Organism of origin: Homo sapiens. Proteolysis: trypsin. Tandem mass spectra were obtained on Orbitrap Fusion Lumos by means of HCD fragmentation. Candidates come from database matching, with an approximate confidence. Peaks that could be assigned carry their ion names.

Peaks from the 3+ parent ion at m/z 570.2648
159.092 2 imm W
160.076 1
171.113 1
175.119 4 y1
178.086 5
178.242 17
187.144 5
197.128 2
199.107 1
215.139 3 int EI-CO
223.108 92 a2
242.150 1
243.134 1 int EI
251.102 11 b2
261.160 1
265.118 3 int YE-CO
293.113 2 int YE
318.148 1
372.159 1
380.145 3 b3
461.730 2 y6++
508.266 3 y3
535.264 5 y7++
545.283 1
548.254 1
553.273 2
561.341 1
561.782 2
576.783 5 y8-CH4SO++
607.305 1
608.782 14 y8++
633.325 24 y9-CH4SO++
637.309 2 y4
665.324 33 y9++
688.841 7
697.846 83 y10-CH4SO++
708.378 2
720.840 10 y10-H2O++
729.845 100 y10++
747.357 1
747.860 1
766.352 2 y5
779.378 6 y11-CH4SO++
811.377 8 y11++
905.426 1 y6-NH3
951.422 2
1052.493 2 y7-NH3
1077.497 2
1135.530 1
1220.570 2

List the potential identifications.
{"SYEIM[Oxidation]FREEFWR": "99%"}

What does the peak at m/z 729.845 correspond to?
m/z 729.845 is identified as y10++, representing the last 10 residues (EIMFREEFWR), charge 2+.

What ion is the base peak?
The peak at m/z 729.845 is the ion y10++, which here means the last 10 residues (EIMFREEFWR), charge 2+.